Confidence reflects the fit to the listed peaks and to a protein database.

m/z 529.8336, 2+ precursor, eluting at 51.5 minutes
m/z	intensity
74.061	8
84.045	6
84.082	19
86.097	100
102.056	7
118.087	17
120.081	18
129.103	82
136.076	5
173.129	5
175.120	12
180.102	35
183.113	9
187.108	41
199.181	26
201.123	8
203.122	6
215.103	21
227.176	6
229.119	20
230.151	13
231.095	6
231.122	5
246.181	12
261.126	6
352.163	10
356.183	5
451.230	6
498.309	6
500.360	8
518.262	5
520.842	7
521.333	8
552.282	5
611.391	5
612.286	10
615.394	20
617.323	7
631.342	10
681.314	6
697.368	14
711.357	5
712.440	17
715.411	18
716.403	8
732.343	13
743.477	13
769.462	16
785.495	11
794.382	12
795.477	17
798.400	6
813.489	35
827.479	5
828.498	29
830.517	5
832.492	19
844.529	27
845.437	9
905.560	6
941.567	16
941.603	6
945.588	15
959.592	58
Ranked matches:
1. ILDRLTTKV 99%
Monoisotopic mass: 1057.6495 Da; Matched intensity: 32%; Bond coverage: 7 of 8; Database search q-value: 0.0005; Order not fixed by the main ion series: D3-R4
Fragment annotation: {"imm(L/I)": 86.10, "b7": 813.49, "a2": 199.18, "y7": 832.49, "imm(K-NH3)": 84.08, "y1": 118.09, "b7-H2O": 795.48, "b6": 712.44, "y8": 945.59, "y2": 246.18, "a7": 785.50, "imm(T)": 74.06, "b4": 498.31, "b2": 227.18, "b5": 611.39}

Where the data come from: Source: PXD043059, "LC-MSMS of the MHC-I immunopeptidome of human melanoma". Taxon: Homo sapiens. Experimental condition: extract: MHC class I immunoprecipitated peptides. No protease step here; the peptides were measured undigested. Mass spectrometer: orbitrap.